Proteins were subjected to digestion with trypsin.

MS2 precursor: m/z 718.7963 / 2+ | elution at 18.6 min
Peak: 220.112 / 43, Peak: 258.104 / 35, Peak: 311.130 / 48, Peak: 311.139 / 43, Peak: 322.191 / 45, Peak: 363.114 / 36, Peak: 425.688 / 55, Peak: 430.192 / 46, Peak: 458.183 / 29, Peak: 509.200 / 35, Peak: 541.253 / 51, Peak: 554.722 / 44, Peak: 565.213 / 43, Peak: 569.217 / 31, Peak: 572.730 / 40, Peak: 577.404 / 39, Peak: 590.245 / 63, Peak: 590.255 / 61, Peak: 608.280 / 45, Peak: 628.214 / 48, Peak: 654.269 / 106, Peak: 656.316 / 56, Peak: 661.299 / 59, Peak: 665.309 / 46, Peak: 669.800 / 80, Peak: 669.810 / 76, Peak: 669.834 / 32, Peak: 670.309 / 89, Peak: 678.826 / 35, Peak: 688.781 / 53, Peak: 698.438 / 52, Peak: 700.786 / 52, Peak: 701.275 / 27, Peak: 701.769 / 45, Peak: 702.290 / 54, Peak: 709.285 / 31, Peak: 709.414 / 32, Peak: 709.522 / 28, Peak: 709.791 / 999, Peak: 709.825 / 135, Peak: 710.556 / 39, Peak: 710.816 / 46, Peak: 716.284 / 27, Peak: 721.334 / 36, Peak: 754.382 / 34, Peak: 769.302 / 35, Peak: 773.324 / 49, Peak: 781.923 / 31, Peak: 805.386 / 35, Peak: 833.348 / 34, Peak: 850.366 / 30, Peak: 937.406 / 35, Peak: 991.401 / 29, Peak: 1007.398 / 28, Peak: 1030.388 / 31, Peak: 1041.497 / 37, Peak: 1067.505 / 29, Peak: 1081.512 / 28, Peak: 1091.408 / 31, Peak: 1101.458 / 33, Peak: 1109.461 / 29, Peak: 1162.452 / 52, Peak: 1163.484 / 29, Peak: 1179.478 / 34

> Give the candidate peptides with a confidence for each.
  EQAEEERY[+79.9663]FR: secure, 99%

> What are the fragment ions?
258.104 b2 | 311.139 b3-H2O | 322.191 y2 | 425.688 y5²⁺ | 430.192 a4 | 458.183 b4 | 554.722 y7²⁺ | 565.213 y3 | 569.217 b5-H2O | 590.245 y8²⁺ | 654.269 y9²⁺ | 669.810 precursor-H3PO4²⁺ | 670.309 precursor-H3PO4²⁺ isotope | 709.791 precursor-H2O²⁺ | 716.284 b6 | 833.348 y5-NH3 | 850.366 y5 | 1091.408 y7-NH3 | 1162.452 y8-NH3 | 1179.478 y8

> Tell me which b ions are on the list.
b2, b4 and b6.

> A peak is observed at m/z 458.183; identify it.
What appears at m/z 458.183 is b4, namely the first 4 residues (EQAE), charge 1+.